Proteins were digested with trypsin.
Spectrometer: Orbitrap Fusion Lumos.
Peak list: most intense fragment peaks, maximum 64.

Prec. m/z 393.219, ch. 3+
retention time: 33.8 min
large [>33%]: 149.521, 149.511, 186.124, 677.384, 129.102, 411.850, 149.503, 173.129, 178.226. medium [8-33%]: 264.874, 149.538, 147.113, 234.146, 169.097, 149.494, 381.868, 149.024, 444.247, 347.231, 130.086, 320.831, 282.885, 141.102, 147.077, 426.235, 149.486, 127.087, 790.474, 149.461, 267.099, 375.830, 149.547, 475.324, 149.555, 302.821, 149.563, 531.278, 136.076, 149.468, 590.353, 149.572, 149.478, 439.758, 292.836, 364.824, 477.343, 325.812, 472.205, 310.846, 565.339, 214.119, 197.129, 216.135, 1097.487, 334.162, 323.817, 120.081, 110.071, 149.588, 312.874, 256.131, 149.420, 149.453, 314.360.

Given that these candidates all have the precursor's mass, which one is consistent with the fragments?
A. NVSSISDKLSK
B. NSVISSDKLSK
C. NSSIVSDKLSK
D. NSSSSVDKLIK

Candidate A, NVSSISDKLSK.

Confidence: 0.99
Peak annotations: y1-H2O at 129.102 | y1-NH3 at 130.086 | y1 at 147.113 | a2 at 186.124 | b2 at 214.119 | y2-H2O at 216.135 | y2 at 234.146 | y3 at 347.231 | int. ISDK at 444.247 | y4 at 475.324 | y5 at 590.353 | y6 at 677.384 | y7 at 790.474